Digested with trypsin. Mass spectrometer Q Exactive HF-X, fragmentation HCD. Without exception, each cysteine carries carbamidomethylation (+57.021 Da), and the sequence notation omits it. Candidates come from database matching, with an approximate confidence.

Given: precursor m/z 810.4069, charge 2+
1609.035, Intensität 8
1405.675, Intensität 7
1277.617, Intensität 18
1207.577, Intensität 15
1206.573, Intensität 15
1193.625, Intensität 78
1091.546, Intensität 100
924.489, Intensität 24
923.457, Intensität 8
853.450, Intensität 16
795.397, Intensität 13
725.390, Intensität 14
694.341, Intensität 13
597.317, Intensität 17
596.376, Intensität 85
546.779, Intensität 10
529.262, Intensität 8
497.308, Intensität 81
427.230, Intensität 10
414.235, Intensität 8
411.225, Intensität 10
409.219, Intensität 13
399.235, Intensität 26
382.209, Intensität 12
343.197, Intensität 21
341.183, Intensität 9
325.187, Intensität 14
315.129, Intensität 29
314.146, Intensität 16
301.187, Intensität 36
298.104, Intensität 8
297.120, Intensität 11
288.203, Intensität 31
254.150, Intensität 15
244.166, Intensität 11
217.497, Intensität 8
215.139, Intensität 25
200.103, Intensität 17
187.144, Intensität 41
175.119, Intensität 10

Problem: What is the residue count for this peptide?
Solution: Its length is 14 residues.

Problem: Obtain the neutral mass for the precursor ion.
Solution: 1618.799 Da, obtained as 2 × (m/z − 1.00728).

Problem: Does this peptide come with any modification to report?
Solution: No reportable modification.

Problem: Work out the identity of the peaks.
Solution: 175.119 is y1 | 187.144 is a2 | 215.139 is b2 | 288.203 is y2 | 315.129 is internal QAD | 325.187 is b3-H2O | 343.197 is b3 | 414.235 is b4 | 529.262 is b5 | 795.397 is y6 | 923.457 is y7 | 1091.546 is y9 | 1206.573 is y10 | 1207.577 is y10 isotope | 1277.617 is y11 | 1405.675 is y12

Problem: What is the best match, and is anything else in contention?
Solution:
1. TLQADPAQTYQDIR (prob. 0.99)

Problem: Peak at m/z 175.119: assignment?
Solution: That's y1 at m/z 175.119, in other words the last residue (R), charge 1+.

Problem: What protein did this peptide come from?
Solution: Methionine aminopeptidase 2 (A0A0F7SS69), residues 82 to 95.

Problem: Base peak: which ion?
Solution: It is y9 at m/z 1091.546: the last 9 residues (PAQTYQDIR), charge 1+.